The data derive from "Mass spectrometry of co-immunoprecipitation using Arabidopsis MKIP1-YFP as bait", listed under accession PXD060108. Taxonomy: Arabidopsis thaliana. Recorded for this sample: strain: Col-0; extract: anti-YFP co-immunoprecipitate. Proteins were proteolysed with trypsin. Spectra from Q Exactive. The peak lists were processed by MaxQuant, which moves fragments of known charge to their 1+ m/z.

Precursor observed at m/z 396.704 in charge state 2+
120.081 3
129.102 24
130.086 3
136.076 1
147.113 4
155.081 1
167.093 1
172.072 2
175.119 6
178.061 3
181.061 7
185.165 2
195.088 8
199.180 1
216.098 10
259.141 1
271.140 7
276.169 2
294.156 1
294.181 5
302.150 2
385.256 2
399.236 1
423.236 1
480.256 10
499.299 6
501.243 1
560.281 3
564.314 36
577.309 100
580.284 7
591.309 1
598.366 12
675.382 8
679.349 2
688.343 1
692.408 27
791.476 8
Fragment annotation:
120.081,Imm-F
155.081,int. PG
175.119,y1
216.098,b2
259.141,y2-NH3
276.169,y2
302.150,int. PGF
423.236,y3
480.256,y4
560.281,y5-NH3
577.309,y5
688.343,y6-NH3
Suggested sequence: SQPGFTR
Certainty: secure
Calculated mass: 791.3926 Da
Matched intensity: 44%
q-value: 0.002
Stretches of unproven order: S1-Q2